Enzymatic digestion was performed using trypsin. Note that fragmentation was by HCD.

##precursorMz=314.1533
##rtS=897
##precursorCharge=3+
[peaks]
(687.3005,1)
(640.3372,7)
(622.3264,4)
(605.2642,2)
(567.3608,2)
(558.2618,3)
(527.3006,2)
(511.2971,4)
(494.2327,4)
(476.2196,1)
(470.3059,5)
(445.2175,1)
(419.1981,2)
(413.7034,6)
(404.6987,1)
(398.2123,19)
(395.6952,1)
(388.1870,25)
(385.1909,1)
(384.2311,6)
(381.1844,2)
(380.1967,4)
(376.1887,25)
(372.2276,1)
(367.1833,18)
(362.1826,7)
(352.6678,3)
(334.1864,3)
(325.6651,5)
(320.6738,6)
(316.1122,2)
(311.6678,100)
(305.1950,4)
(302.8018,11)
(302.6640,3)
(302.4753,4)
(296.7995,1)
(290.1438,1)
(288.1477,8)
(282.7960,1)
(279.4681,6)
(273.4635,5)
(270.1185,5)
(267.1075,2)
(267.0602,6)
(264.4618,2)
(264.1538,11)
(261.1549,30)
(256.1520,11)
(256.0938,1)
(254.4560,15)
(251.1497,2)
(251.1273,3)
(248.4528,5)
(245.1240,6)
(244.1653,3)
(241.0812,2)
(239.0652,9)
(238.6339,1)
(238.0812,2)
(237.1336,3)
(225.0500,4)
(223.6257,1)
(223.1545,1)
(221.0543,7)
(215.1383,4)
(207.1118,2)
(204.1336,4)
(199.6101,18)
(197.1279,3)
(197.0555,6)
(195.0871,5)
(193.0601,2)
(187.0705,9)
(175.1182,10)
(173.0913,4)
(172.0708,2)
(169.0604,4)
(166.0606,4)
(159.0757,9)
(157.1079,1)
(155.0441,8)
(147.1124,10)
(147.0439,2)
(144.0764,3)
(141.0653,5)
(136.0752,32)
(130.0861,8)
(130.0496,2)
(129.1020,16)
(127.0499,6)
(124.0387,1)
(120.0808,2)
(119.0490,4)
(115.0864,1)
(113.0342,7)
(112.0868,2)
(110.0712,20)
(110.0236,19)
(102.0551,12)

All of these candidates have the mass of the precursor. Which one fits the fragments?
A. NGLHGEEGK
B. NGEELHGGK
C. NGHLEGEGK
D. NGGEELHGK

NGEELHGGK, listed as B. Counting the matched b and y ions gives 5 for A, 12 for B, 5 for C and 5 for D.

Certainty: 99%
Labelled peaks:
102.0551	imm. E
110.0712	imm. H
129.1020	y1-H2O
130.0861	y1-NH3
144.0764	a2
147.1124	y1
155.0441	b2-NH3
159.0757	internal-GE-CO
169.0604	internal-GE-H2O
172.0708	b2
187.0705	internal-GE
195.0871	internal-HG
199.6101	y4(2+)
204.1336	y2
223.1545	internal-LH-CO
251.1497	internal-LH
256.1520	y5(2+)
261.1549	y3
311.6678	y6-H2O(2+)
316.1122	internal-GEE
320.6738	y6(2+)
376.1887	y7-H2O(2+)
381.1844	y4-NH3
385.1909	y7(2+)
398.2123	y4
404.6987	y8-H2O(2+)
413.7034	y8(2+)
511.2971	y5
622.3264	y6-H2O
640.3372	y6